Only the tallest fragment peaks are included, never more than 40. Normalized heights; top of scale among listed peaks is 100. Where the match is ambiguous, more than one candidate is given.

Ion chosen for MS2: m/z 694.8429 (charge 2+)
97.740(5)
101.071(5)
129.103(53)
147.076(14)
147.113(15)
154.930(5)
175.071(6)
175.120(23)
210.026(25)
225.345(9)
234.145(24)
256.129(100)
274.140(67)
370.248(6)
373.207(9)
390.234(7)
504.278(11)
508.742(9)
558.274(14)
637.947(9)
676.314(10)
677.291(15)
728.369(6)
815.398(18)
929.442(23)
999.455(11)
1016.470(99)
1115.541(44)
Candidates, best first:
  SSVVSNSSHNGVSK: 0.99
Precursor mass error: +1.5 ppm; Matched intensity: 83%; Bond coverage: 10 of 13; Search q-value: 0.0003; Protein match: GTPase-activating protein BEM2/IPL2 (BEM2, P39960); Measured neutral mass: 1387.671 Da; Order not fixed by the main ion series: S8-H9, G11-V12
Peak identities:
256.129  b3-18
1016.470  y10
274.140  b3
129.103  y1-18
1115.541  y11
234.145  y2
929.442  y9
815.398  y8
147.113  y1
558.274  y11^2
147.076  a2
999.455  b10
504.278  y5
373.207  b4
508.742  y10^2
390.234  y4
175.071  b2
728.369  y7

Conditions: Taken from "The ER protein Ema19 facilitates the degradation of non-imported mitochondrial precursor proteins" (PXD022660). Organisms in this study: Chlamydomonas reinhardtii and Saccharomyces cerevisiae. Conditions of this sample: material: cell lysate; medium: full medium with 2% glucose; extract: GFP-Trap co-immunoprecipitation, on-bead tryptic digest. Proteolysis: trypsin. Tandem mass spectra were obtained on Q Exactive HF. Processing: isotope clusters collapsed and converted to charge 1; other peaks left as measured.